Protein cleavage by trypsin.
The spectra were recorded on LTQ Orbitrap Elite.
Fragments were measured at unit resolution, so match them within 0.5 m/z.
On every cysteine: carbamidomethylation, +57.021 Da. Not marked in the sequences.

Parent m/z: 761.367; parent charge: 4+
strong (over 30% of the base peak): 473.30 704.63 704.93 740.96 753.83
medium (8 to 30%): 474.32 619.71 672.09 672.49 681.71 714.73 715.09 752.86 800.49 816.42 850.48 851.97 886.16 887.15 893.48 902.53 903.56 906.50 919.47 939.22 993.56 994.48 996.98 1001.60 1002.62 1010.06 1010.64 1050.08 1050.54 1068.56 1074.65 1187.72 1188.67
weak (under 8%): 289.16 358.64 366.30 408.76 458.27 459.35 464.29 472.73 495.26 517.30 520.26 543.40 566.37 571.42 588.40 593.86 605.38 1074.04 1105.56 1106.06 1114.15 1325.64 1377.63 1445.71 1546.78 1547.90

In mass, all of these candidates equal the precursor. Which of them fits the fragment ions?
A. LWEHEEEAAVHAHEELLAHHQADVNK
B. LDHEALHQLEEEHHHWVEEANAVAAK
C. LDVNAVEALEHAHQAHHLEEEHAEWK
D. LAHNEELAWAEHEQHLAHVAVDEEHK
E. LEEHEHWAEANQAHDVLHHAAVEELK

LDHEALHQLEEEHHHWVEEANAVAAK, candidate B. Matched fragment ions of the b and y series: 6 for A, 24 for B, 6 for C, 1 for D and 3 for E.

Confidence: 99%
Annotation:
mz,ion
289.16,y3
902.53,y9
1001.60,y10
1187.72,y11
993.56,y17++
1050.08,y18++
1114.15,y19++
893.48,y23+++
939.22,y24+++
366.30,b3
495.26,b4
566.37,b5
816.42,b7
408.76,b7++
472.73,b8++
593.86,b10++
681.71,b16+++
714.73,b17+++
1377.63,b23++
919.47,b15-H2O++
619.71,y16+++ or b15+++
903.56,y9 13C
1002.62,y10 13C
1188.67,y11 13C